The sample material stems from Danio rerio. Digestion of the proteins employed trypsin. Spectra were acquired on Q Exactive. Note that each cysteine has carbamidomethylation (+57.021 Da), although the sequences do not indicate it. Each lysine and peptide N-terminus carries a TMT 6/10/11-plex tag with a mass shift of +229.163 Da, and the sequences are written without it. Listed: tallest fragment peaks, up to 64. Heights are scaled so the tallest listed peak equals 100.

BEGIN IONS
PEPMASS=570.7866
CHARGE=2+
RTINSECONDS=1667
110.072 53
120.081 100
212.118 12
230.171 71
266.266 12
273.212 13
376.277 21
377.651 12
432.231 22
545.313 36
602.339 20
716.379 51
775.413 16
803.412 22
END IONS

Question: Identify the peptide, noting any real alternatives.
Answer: DSIGNSFAT 99%

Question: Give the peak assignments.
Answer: b2 at 432.231, b3 at 545.313, b4 at 602.339, b5 at 716.379, b6 at 803.412, a6 at 775.413, imm(F) at 120.081, tag ion at 230.171

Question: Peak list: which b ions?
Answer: b2, b3, b4, b5 and b6.

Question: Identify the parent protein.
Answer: Small ribosomal subunit protein eS4 (rps4x, Q642H9), residues 212 to 220.

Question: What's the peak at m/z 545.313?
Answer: It is b3 at m/z 545.313: the first 3 residues (DSI), charge 1+.